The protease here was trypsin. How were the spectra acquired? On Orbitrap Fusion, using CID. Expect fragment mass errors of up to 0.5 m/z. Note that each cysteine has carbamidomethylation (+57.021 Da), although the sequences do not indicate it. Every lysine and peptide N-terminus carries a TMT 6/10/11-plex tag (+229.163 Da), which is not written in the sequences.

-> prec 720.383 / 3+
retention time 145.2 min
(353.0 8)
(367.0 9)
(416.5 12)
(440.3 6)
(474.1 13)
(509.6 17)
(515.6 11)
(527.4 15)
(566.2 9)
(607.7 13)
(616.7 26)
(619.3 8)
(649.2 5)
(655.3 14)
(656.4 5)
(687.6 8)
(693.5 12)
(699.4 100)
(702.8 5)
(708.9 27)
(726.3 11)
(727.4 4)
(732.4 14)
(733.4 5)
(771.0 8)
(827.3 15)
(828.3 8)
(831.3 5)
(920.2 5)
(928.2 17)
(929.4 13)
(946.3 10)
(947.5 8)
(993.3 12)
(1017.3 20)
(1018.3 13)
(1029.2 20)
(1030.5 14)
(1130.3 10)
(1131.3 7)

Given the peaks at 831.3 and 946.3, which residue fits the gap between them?
Delta = 115.0; match: aspartate (D) (residue mass 115.0).

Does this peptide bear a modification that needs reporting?
Yes, this peptide has oxidation on M2.

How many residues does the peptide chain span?
Length: 17 residues.

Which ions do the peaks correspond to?
y3 +HQR at 440.3; y5 +QS at 655.3; y6 +A at 726.3; y7 +T at 827.3; y9 +TT at 1029.2; y9²⁺ at 515.6; y14²⁺ at 771.0; b3 +IM(+15.99)E at 619.3; b4 +I at 732.4; b5 +V at 831.3; b6 +D at 946.3; b7 +A at 1017.3; b8 +I at 1130.3; b8²⁺ at 566.2; b9²⁺ +T at 616.7; b16²⁺ at 993.3; y8 or b6-H2O at 928.2; y5 M+1 at 656.4; y6 M+1 at 727.4; b4 M+1 at 733.4; y7 M+1 at 828.3; b6 M+1 at 947.5; b7 M+1 at 1018.3; b8 M+1 at 1131.3

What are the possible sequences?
{"IM(+15.99)EIVDAITTTAQSHQR": "95%", "IM(+15.99)EVIDAITTTAQSHQR": "5%"}

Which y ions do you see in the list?
y3, y5, y6, y7, y9 and y14.